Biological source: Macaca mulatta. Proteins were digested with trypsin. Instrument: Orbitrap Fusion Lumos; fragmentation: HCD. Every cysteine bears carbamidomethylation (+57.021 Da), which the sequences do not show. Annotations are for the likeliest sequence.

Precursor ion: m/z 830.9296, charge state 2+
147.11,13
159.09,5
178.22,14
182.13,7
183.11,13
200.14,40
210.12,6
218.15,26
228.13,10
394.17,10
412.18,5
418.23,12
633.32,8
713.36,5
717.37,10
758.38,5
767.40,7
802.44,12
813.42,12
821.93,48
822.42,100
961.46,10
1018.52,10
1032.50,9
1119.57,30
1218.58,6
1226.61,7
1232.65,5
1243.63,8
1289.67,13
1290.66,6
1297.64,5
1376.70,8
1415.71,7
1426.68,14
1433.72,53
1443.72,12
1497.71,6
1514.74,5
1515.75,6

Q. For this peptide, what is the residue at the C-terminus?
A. That is lysine (K).

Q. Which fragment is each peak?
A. [(147.11, "y1"), (218.15, "y2"), (418.23, "y4"), (802.44, "y7"), (1018.52, "y9"), (1119.57, "y10"), (1232.65, "y11"), (1289.67, "y12"), (1376.70, "y13"), (1433.72, "y14"), (717.37, "y14^2+"), (228.13, "b2"), (1243.63, "b12"), (1443.72, "b14"), (1514.74, "b15"), (1415.71, "y14-H2O"), (210.12, "b2-H2O"), (412.18, "b5-NH3"), (1226.61, "b12-NH3"), (1297.64, "b13-NH3"), (1426.68, "b14-NH3"), (713.36, "b14-H2O^2+"), (1497.71, "b15-NH3"), (200.14, "a2"), (821.93, "p-H2O^2+"), (822.42, "p-NH3^2+"), (1515.75, "b15 isotope")]

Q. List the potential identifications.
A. QVGSGITTDRVEAEAK (very strong)
Probably co-isolated: KATTVTGTPCQEWAAQEPHSHR (3+), giving y5 633.32, y8 961.46, y9 1032.50, y10 1218.58